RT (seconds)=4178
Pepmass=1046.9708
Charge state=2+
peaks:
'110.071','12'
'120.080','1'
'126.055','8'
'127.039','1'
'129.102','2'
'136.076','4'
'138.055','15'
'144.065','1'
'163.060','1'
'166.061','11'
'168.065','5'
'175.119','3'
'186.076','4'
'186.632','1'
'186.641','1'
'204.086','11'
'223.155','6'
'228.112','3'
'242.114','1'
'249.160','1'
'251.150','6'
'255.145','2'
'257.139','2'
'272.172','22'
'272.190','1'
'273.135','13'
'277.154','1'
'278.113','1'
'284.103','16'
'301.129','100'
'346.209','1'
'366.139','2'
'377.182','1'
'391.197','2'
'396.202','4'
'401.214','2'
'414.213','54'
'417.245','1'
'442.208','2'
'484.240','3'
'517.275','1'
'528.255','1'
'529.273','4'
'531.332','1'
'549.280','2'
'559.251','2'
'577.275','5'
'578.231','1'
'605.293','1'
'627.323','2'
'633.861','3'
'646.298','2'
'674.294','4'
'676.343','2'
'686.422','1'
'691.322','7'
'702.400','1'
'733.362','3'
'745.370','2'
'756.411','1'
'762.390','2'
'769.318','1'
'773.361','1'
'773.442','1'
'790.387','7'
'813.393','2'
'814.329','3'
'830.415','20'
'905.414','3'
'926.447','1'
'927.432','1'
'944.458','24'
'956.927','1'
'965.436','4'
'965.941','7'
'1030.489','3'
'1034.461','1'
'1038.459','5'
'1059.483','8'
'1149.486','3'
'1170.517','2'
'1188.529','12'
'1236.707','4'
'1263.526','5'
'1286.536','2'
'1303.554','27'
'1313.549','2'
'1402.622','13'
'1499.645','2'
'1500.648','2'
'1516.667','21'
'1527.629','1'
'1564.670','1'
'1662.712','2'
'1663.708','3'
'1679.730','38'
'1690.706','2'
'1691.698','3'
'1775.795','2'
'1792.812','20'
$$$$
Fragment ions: 175.119 [y1], 272.172 [y2], 401.214 [y3], 529.273 [y4], 676.343 [y5], 733.362 [y6], 830.415 [y7], 944.458 [y8], 1059.483 [y9], 1188.529 [y10], 1303.554 [y11], 1402.622 [y12], 1516.667 [y13], 1679.730 [y14], 1792.812 [y15], 965.436 [y16^2], 301.129 [b2], 414.213 [b3], 577.275 [b4], 691.322 [b5], 790.387 [b6], 905.414 [b7], 1034.461 [b8], 1149.486 [b9], 1263.526 [b10], 1564.670 [b13], 255.145 [y2-NH3], 813.393 [y7-NH3], 926.447 [y8-H2O], 927.432 [y8-NH3], 1170.517 [y10-H2O], 1286.536 [y11-NH3], 1499.645 [y13-NH3], 1662.712 [y14-NH3], 1775.795 [y15-NH3], 956.927 [y16-NH3^2], 396.202 [b3-H2O], 674.294 [b5-NH3], 773.361 [b6-NH3], 273.135 [a2], 549.280 [a4], 762.390 [a6], 1038.459 [p-NH3^2], 223.155 [int(HI-CO)], 249.160 [int(IY-CO)], 251.150 [int(HI)], 277.154 [int(IY)], 278.113 [int(YN)], 377.182 [int(YNV)], 391.197 [int(IYN)], 528.255 [int(HIYN)], 559.251 [int(PGFQE)], 110.071 [Imm-H], 120.080 [Imm-F], 136.076 [Imm-Y], 965.941 [y16^2 isotope], 1500.648 [y13-NH3 isotope], 1663.708 [y14-NH3 isotope]
Possible identities:
#1 YHIYNVDEDNPGFQEPR (very strong, 99%)
Modified residues: none
Formula: C93H129N25O31
Theoretical neutral mass: 2091.9286 Da
Intensity explained: 80%
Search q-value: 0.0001
Protein match: Rhodopsin kinase GRK1 (GRK1, P28327)
Location: 274-290
Taxon: Bos taurus
Measured neutral mass: 2091.927 Da
Order not fixed by the main ion series: none

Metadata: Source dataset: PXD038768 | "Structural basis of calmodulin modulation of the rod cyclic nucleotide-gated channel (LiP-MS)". The sample comes from Bos taurus. The sample: material: rod outer segment membranes. Peptides were produced with trypsin as the protease. Spectra were recorded on Orbitrap Exploris 480 using HCD fragmentation.